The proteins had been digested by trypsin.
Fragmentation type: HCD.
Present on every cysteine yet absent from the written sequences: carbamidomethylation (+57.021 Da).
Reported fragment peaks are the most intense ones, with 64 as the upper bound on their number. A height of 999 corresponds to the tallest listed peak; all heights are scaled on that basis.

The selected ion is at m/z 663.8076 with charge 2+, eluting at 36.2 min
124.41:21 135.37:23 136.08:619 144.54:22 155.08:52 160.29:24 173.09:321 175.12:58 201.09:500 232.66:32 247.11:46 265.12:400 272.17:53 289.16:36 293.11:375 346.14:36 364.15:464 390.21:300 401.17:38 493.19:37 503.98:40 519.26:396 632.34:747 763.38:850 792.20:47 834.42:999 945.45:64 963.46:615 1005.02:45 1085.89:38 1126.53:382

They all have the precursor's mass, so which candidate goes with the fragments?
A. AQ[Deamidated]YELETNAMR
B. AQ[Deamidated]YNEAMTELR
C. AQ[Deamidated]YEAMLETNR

Option C.

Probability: 0.99
Annotation:
ion	m/z
Imm-Y	136.08
a_2	173.09
y_1	175.12
b_2	201.09
int. Q[Deamidated]Y-CO	265.12
y_2	289.16
int. Q[Deamidated]Y	293.11
b_3-H2O	346.14
b_3	364.15
y_3	390.21
y_4	519.26
y_5	632.34
y_6	763.38
y_7	834.42
y_8-H2O	945.45
y_8	963.46
y_9	1126.53